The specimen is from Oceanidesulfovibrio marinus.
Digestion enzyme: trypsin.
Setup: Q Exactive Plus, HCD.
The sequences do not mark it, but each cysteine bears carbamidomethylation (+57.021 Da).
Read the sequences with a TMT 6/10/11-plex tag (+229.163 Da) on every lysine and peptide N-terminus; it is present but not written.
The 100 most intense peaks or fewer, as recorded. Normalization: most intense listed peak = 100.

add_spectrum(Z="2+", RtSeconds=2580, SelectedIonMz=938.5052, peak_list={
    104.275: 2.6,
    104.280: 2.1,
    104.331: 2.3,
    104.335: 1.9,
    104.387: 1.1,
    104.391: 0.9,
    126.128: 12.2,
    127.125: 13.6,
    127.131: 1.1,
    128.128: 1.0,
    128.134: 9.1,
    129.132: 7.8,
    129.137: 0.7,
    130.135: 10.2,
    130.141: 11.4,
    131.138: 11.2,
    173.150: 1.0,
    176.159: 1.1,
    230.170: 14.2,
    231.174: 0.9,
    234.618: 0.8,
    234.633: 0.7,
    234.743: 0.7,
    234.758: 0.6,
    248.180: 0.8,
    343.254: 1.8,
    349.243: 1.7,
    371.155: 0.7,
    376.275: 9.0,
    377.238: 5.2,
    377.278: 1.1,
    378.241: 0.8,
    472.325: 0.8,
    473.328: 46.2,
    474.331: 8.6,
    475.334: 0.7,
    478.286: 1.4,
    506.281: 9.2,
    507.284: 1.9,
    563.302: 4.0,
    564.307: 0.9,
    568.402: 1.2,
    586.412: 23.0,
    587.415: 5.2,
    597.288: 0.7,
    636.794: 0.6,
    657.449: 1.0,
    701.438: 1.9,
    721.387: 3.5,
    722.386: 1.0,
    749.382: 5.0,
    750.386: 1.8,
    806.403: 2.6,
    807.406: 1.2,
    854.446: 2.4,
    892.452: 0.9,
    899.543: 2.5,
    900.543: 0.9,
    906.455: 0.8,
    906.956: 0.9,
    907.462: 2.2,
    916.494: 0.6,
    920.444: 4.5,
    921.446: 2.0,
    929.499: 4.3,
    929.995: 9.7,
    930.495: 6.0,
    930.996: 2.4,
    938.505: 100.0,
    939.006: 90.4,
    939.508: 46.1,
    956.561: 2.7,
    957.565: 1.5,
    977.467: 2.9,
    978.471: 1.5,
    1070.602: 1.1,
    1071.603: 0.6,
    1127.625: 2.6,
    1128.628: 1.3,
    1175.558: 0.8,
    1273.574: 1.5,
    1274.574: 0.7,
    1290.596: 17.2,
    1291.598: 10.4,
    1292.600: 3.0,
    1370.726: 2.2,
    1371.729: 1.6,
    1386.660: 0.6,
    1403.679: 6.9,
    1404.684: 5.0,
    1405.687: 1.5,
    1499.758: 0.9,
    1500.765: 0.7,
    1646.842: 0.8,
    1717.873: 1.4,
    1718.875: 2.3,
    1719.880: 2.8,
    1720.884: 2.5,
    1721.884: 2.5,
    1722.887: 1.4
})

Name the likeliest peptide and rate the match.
{"FEGWGNGPTDIPK": "firm, 99%"}

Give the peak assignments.
- 376.275: y1
- 473.328: y2
- 586.412: y3
- 701.438: y4
- 899.543: y6
- 956.561: y7
- 1070.602: y8
- 1127.625: y9
- 1370.726: y11
- 1499.758: y12
- 377.238: b1
- 506.281: b2
- 563.302: b3
- 749.382: b4
- 806.403: b5
- 920.444: b6
- 977.467: b7
- 1175.558: b9
- 1290.596: b10
- 1403.679: b11
- 568.402: y3-H2O
- 1273.574: b10-NH3
- 1386.660: b11-NH3
- 349.243: a1
- 478.286: a2
- 721.387: a4
- 892.452: a6
- 929.499: precursor-H2O++
- 929.995: precursor-NH3++
- 938.505: precursor++
- 371.155: int. GPTD
- 230.170: cleaved tag
- 126.128: reporter ion
- 127.125: reporter ion
- 127.131: reporter ion
- 128.128: reporter ion
- 128.134: reporter ion
- 129.132: reporter ion
- 129.137: reporter ion
- 130.135: reporter ion
- 130.141: reporter ion
- 131.138: reporter ion
- 231.174: cleaved tag iso1
- 377.278: y1 iso1
- 378.241: b1 iso1
- 474.331: y2 iso1
- 475.334: y2 iso2
- 507.284: b2 iso1
- 564.307: b3 iso1
- 587.415: y3 iso1
- 722.386: a4 iso1
- 750.386: b4 iso1
- 807.406: b5 iso1
- 900.543: y6 iso1
- 921.446: b6 iso1
- 930.495: precursor-NH3++ iso1
- 930.996: precursor-NH3++ iso2
- 939.006: precursor++ iso1
- 939.508: precursor++ iso2
- 957.565: y7 iso1
- 978.471: b7 iso1
- 1071.603: y8 iso1
- 1128.628: y9 iso1
- 1274.574: b10-NH3 iso1
- 1291.598: b10 iso1
- 1292.600: b10 iso2
- 1371.729: y11 iso1
- 1404.684: b11 iso1
- 1405.687: b11 iso2
- 1500.765: y12 iso1

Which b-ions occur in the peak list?
b1, b2, b3, b4, b5, b6, b7, b9, b10 and b11.

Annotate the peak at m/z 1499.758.
m/z 1499.758 represents y12, namely the last 12 residues (EGWGNGPTDIPK), charge 1+.

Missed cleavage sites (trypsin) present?
None present.